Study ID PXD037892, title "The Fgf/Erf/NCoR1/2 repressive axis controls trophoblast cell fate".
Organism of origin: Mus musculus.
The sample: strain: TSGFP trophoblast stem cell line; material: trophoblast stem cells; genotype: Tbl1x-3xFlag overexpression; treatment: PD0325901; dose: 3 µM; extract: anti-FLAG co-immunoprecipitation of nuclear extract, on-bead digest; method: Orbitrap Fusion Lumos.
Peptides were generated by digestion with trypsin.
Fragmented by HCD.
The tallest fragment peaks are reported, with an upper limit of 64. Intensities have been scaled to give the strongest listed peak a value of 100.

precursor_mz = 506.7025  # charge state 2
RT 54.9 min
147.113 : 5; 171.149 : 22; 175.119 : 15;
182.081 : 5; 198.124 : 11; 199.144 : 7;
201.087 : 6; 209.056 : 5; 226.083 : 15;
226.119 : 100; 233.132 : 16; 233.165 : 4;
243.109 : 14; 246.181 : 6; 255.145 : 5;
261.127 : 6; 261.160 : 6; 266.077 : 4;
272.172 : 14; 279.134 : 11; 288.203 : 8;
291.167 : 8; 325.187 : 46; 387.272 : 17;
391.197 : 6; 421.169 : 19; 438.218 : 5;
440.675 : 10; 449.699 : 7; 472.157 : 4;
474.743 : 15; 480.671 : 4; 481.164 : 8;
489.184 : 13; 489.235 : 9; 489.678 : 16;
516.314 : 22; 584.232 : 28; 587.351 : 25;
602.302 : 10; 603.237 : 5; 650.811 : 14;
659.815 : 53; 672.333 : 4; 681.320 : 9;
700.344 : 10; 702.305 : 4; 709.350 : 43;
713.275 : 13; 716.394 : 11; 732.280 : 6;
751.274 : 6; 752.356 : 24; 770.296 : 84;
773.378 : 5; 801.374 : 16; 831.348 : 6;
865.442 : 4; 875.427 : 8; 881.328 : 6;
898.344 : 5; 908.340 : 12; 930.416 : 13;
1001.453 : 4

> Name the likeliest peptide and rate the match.
NQGEYC(mmts)PR
Probability correct: 99%

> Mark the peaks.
[(175.119, "y1"), (272.172, "y2"), (421.169, "y3"), (584.232, "y4"), (713.275, "y5"), (770.296, "y6"), (243.109, "b2"), (255.145, "y2-NH3"), (881.328, "y7-NH3"), (440.675, "y7-H2O++"), (226.083, "b2-NH3")]
Probably mixed in: VVDRDSEEAEVIR (3+, m/z 506.26): b2 199.144, y2 288.203, y3 387.272, y4 516.314, y5 587.351, b6 672.333, y6 716.394, b7 801.374, b8 930.416, b9 1001.453